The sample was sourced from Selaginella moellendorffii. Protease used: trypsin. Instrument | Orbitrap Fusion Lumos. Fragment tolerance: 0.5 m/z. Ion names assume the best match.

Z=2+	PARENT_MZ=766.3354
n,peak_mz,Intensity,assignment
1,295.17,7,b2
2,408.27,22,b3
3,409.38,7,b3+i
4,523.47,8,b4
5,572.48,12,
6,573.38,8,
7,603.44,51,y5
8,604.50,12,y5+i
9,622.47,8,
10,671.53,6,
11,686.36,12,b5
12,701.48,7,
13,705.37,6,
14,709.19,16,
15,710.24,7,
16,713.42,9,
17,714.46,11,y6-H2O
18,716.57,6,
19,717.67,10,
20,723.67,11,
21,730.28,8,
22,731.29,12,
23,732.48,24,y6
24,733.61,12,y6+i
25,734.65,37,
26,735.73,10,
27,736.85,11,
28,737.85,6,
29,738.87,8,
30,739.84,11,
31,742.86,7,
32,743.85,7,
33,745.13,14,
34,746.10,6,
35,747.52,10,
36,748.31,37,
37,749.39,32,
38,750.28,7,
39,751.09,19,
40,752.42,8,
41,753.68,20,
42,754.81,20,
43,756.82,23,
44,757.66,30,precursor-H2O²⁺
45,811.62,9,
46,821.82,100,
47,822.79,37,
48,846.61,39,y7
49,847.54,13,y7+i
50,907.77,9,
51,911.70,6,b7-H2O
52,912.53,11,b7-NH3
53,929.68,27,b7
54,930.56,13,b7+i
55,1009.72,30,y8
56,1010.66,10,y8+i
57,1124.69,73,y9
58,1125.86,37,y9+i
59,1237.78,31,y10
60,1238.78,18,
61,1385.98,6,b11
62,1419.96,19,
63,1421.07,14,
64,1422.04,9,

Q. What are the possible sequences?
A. M[Oxidation]FIDYNEPETEK [0.99]

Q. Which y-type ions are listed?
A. y5, y6, y7, y8, y9 and y10.